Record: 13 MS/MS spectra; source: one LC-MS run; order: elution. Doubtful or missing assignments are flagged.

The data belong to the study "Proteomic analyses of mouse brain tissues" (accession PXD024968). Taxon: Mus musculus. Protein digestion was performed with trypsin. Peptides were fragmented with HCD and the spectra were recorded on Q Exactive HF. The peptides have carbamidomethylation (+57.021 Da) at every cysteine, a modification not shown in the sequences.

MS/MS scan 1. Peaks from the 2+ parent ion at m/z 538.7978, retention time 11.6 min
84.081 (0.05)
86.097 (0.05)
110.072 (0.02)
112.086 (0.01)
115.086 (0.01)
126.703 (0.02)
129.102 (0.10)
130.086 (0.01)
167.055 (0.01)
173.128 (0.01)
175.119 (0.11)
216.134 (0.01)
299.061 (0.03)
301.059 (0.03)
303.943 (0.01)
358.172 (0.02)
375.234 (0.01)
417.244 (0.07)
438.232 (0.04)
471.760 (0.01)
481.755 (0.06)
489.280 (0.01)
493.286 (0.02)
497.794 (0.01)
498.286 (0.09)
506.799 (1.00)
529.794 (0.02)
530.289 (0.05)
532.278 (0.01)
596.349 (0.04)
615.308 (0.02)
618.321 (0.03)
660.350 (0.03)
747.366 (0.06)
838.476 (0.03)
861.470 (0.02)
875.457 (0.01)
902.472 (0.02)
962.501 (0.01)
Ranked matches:
* LSKENESLR isolated at M+1 (0.90)
Theoretical neutral mass: 1074.5669 Da
Fragment matches: 84.081 = imm. K-NH3, 86.097 = imm. L/I, 112.086 = imm. R-NH3, 173.128 = a2, 175.119 = y1, 375.234 = y3, 438.232 = y7++, 481.755 = y8++, 618.321 = y5, 747.366 = y6, 875.457 = y7, 962.501 = y8

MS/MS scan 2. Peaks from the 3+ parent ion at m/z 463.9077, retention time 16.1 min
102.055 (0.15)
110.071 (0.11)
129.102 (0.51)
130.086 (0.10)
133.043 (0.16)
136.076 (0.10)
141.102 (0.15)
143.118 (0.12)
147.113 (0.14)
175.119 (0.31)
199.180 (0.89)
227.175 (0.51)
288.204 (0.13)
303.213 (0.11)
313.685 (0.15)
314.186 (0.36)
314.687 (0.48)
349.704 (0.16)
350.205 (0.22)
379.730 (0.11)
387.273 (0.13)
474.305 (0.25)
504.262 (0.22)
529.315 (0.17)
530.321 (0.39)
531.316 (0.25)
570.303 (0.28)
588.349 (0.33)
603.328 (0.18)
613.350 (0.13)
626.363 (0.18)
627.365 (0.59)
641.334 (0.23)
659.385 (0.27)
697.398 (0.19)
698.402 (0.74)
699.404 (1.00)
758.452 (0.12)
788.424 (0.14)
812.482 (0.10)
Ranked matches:
* VERANACNSVIR isolated at M+1 (0.99)
Theoretical neutral mass: 1387.6990 Da
Fragment matches: 102.055 = imm. E, 133.043 = imm. C(cam), 175.119 = y1, 288.204 = y2, 387.273 = y3, 474.305 = y4, 570.303 = b5, 588.349 = y5, 641.334 = b6

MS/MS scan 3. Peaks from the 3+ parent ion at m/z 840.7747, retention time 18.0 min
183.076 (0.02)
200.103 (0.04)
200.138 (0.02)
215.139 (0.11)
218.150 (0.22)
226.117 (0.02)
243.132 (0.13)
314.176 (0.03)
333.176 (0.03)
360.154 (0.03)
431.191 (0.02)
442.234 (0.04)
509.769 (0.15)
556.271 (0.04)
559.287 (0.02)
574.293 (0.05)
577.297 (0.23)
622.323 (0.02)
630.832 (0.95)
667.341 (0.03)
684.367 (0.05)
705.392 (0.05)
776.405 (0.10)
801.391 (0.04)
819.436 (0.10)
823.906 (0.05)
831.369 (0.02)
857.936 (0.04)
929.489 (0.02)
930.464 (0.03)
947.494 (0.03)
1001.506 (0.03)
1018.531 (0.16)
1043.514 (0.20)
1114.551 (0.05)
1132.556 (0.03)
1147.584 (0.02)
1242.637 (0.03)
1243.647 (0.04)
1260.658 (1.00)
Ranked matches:
* TVSLNNLSADEVTRAMQNVLSGKA isolated at M+2 (0.45)
Fragment matches: 200.138 = y2-H2O, 218.150 = y2, 509.769 = y10++, 801.391 = y15-NH3++, 929.489 = y9-H2O, 930.464 = y9-NH3, 947.494 = y9, 1001.506 = y10-NH3, 1018.531 = y10

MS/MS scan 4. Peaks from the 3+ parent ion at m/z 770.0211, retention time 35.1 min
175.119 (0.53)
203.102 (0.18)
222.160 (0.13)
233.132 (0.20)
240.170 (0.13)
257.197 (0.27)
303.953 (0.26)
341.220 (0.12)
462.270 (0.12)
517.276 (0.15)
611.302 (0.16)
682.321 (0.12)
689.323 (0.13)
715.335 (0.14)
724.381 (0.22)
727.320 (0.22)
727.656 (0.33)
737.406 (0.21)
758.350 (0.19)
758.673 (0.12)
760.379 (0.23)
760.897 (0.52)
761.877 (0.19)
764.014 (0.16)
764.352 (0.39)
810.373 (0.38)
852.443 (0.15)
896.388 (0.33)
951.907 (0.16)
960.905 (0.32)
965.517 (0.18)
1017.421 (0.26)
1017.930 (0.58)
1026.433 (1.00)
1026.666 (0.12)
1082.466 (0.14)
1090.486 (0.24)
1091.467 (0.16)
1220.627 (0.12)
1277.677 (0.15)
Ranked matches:
* KKMEGDLNEMEIQLNHANR with a calcium ion in place of two protons (+37.947 Da); the site is not settled (0.90)
Fragment matches: 175.119 = y1, 240.170 = b2-NH3, 257.197 = b2, 517.276 = b4, 611.302 = y5, 689.323 = b6, 724.381 = y6, 727.320 = y18+++, 727.656 = y18+++ isotope, 764.014 = prec-H2O+++, 764.352 = prec-NH3+++, 810.373 = y13++, 852.443 = y7, 896.388 = y15++, 951.907 = y16-H2O++, 960.905 = y16++, 965.517 = y8, 1017.421 = y17-H2O++, 1017.930 = y17-NH3++, 1026.433 = y17++, 1090.486 = y18++

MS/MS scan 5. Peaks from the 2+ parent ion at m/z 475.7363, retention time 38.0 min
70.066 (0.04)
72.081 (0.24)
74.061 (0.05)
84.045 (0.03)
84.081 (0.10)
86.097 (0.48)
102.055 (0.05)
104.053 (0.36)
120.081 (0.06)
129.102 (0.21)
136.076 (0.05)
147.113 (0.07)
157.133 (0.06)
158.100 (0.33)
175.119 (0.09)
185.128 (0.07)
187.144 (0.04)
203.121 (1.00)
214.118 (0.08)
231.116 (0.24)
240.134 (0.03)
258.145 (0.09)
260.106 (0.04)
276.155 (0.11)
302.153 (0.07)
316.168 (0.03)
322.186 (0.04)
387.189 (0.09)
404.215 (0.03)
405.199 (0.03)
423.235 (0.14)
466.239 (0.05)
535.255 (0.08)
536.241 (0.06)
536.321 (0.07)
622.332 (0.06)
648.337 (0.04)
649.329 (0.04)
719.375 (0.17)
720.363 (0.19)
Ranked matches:
* MVALMQ[+0.9840]EK (0.90)
Theoretical neutral mass: 949.4613 Da
Fragment matches: 72.081 = imm. V, 84.045 = imm. E-H2O, 84.081 = imm. K-NH3, 86.097 = imm. L/I, 102.055 = imm. E, 104.053 = imm. M, 129.102 = y1-H2O, 147.113 = y1, 157.133 = int(AL-CO), 185.128 = int(AL), 203.121 = a2, 231.116 = b2, 258.145 = y2-H2O, 260.106 = y4-NH3++, 276.155 = y2, 302.153 = b3, 316.168 = int(ALM), 387.189 = y3-H2O, 405.199 = y3, 536.241 = y4, 649.329 = y5, 720.363 = y6

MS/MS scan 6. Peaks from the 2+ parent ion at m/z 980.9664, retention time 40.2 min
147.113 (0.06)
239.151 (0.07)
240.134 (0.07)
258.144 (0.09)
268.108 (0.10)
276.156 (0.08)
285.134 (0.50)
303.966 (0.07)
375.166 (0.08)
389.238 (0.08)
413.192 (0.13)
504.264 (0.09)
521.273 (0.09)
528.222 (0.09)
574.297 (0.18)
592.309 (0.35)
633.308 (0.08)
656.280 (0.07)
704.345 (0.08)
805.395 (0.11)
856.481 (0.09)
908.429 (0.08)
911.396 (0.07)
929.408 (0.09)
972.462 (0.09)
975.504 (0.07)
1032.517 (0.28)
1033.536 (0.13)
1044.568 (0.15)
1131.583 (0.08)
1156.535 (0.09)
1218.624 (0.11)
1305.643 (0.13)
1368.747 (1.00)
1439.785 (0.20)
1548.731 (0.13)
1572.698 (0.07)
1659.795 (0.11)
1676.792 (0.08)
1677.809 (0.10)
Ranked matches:
* FHQDQSSVGGLTAEDIEK (0.99)
Theoretical neutral mass: 1959.9174 Da
Fragment matches: 147.113 = y1, 258.144 = y2-H2O, 276.156 = y2, 285.134 = b2, 389.238 = y3, 413.192 = b3, 504.264 = y4, 528.222 = b4, 633.308 = y5, 656.280 = b5, 704.345 = y6, 805.395 = y7, 911.396 = b8-H2O, 929.408 = b8, 972.462 = prec-NH3++, 975.504 = y9, 1032.517 = y10, 1131.583 = y11, 1156.535 = b11, 1218.624 = y12, 1305.643 = y13, 1548.731 = y15, 1572.698 = b15, 1659.795 = y16-NH3, 1676.792 = y16, 1677.809 = y16 isotope

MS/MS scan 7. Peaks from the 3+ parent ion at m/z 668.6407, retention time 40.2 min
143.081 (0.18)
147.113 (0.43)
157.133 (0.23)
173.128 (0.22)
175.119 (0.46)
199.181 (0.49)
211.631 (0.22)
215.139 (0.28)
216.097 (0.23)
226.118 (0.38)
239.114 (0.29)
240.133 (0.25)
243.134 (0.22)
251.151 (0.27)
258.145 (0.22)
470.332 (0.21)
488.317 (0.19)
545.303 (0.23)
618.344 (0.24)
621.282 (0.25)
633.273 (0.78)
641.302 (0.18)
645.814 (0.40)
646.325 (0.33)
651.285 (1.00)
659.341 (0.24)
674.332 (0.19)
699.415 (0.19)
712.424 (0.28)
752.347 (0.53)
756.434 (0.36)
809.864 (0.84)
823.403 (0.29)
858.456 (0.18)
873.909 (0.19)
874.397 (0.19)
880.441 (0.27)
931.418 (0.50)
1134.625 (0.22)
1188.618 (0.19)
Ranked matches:
* AADKDTCFSTEGPNLVTR and a sodium ion in place of a proton (+21.982 Da), position not fixed by the fragments (0.40)
Fragment matches: 143.081 = b2, 175.119 = y1, 488.317 = y4, 621.282 = y16+++, 699.415 = y6, 756.434 = y7, 809.864 = y14++, 873.909 = y15++, 931.418 = y16++

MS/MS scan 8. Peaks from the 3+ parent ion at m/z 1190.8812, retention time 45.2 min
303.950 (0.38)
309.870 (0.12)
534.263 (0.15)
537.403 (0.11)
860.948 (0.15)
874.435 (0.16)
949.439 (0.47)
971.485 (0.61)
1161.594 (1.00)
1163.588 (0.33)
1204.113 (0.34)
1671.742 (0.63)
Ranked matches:
* LEAPDADELPRSDFDPGQDTYQHPPKDSSGQR isolated at M+2 (0.60)
Fragment matches: 534.263 = y5, 874.435 = y8, 949.439 = y17++, 971.485 = y9, 1671.742 = b15

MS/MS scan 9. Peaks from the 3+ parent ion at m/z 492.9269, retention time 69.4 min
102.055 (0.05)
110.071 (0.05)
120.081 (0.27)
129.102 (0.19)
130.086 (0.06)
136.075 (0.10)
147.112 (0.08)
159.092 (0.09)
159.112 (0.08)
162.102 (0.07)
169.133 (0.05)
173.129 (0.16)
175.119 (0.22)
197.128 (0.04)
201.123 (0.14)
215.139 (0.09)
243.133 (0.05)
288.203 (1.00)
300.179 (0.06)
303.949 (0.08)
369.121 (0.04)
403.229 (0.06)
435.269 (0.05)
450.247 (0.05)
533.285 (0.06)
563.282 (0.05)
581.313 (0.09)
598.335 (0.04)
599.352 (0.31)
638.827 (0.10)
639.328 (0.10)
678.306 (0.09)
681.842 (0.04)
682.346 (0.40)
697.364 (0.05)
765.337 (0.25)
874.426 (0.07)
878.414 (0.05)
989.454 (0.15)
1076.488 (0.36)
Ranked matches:
* ISDAVAALDPVDLR + a sodium ion in place of a proton (+21.982 Da) (site open) (0.90)
Fragment matches: 169.133 = int(PV-CO), 173.129 = a2, 175.119 = y1, 197.128 = int(PV), 201.123 = b2, 288.203 = y2, 300.179 = y5++, 403.229 = y3, 581.313 = y11++, 599.352 = y5, 638.827 = y12++, 639.328 = y12++ isotope, 682.346 = y13++, 878.414 = b9

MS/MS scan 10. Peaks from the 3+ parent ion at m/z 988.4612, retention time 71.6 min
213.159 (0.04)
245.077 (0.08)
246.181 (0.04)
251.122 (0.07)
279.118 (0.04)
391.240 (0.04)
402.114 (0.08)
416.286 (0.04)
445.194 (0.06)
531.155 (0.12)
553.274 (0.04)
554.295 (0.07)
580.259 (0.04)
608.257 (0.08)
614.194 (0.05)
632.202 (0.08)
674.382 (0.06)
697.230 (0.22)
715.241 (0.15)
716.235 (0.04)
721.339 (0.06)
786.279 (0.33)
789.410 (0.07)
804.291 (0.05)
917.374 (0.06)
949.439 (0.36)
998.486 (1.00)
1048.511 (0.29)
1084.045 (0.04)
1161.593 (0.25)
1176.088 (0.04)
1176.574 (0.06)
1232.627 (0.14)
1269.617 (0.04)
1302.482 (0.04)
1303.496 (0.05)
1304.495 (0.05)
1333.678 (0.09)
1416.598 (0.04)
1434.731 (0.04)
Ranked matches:
* MFFGEGQASLSFSHLN[+0.9840]KDDEGLYTLR (0.40)
Fragment matches: 251.122 = a2, 279.118 = b2, 1084.045 = y19++, 1176.574 = y21++, 1269.617 = y23++

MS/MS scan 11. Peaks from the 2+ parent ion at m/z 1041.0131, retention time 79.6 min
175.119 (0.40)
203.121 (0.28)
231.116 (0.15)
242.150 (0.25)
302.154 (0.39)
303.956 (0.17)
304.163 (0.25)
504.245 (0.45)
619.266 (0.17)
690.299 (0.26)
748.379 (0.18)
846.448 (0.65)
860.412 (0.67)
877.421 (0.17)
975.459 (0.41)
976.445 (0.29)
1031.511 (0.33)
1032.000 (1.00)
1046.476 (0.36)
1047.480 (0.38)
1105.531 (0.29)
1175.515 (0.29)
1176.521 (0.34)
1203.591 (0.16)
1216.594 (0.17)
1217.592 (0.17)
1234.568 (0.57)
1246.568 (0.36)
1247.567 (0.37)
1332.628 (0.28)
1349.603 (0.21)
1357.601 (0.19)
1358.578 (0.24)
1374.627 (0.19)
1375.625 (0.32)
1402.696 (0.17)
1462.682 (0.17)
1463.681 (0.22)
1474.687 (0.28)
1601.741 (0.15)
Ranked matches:
* NFSLRIDEVEEMLTNNR isolated at M+1 (0.99)
Theoretical neutral mass: 2079.0055 Da
Fragment matches: 175.119 = y1, 504.245 = y4, 748.379 = y6, 846.448 = b7, 877.421 = y7, 1031.511 = prec-H2O++, 1032.000 = prec-NH3++, 1105.531 = y9, 1203.591 = b10, 1234.568 = y10, 1332.628 = b11, 1349.603 = y11, 1462.682 = y12, 1463.681 = b12, 1601.741 = y13-NH3

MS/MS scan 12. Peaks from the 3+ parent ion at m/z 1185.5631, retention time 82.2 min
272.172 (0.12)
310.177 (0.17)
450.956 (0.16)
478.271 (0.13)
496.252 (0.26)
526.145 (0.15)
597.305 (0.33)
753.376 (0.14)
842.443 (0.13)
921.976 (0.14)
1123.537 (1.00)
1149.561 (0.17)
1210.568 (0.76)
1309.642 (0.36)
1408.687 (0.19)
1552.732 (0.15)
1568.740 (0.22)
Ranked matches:
* FTSGLSAMVAEEGQEATFQCVVSPSDAGVTWYK isolated at M+2 (0.85)
Theoretical neutral mass: 3551.6225 Da
Fragment matches: 310.177 = y2, 496.252 = y3, 597.305 = y4, 1123.537 = y10, 1210.568 = y11, 1309.642 = y12, 1408.687 = y13, 1568.740 = y14

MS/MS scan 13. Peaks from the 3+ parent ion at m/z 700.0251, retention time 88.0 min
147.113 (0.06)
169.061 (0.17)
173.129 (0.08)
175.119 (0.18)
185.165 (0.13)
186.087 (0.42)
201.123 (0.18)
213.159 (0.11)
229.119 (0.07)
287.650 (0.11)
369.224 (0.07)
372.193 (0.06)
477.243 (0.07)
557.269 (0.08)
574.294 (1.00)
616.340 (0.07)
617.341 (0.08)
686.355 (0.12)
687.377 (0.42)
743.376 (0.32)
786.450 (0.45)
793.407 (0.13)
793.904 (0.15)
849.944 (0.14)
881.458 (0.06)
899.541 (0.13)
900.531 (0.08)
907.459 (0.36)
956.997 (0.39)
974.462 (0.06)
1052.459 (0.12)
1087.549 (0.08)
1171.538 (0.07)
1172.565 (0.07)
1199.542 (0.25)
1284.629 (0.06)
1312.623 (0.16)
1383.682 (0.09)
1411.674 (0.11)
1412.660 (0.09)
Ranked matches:
* GQVDLVDTMAFLVIPNSTR with a sodium ion in place of a proton (+21.982 Da); the site is not settled (0.90)
Fragment matches: 169.061 = b2-NH3, 175.119 = y1, 185.165 = int(LV-CO), 186.087 = b2, 201.123 = int(DL-CO), 213.159 = int(LV), 229.119 = int(DL), 287.650 = y5++, 477.243 = y4, 557.269 = y5-NH3, 574.294 = y5, 616.340 = y11-NH3++, 687.377 = y6, 786.450 = y7, 793.407 = y14++, 793.904 = y14++ isotope, 849.944 = y15++, 899.541 = y8, 907.459 = y16++, 956.997 = y17++, 1052.459 = b10, 1171.538 = a11, 1199.542 = b11, 1284.629 = a12, 1312.623 = b12, 1411.674 = b13